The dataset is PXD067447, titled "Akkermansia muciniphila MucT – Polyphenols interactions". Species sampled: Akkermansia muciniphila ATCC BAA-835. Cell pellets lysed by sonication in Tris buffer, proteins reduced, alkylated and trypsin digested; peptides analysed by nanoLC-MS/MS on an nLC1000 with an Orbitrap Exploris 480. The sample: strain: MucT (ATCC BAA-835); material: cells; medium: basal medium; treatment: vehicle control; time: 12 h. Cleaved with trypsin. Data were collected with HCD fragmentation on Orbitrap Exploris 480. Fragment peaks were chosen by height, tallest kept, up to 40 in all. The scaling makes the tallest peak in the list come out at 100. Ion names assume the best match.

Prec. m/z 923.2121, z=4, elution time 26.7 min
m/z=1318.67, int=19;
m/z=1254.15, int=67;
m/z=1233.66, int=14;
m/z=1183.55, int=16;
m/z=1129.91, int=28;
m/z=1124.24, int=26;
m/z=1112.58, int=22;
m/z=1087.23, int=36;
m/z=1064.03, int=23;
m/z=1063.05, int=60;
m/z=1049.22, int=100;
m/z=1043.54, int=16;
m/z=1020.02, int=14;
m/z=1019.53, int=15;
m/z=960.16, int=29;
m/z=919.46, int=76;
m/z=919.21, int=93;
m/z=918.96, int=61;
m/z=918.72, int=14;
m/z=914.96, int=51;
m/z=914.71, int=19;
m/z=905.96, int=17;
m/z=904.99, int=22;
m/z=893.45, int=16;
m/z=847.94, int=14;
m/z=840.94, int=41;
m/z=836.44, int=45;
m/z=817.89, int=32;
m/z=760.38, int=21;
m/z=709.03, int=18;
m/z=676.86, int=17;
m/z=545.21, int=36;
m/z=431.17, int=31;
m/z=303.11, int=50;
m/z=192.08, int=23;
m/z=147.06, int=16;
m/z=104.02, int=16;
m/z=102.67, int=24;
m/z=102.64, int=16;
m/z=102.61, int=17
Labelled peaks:
m/z 676.86: y13^2
m/z 840.94: y16^2
m/z 904.99: y17^2
m/z 1019.53: y19^2
m/z 1063.05: y20^2
m/z 709.03: y20^3
m/z 1112.58: y21^2
m/z 1254.15: y23^2
m/z 836.44: y23^3
m/z 1318.67: y24^2
m/z 960.16: y26^3
m/z 1049.22: y29^3
m/z 1087.23: y30^3
m/z 1129.91: y31^3
m/z 303.11: b2
m/z 431.17: b3
m/z 545.21: b4
m/z 1183.55: b10
m/z 817.89: b14-H2O^2
m/z 147.06: a1
m/z 918.72: precursor-H2O^4
m/z 918.96: precursor-NH3^4
m/z 919.21: precursor-NH3^4 iso1
m/z 919.46: precursor-NH3^4 iso2
Candidate: C(pam)QQNPAVNKEPWVSNDKSQLGGFVYRPGVSSAR
Confidence: 40%
Other contenders: none in contention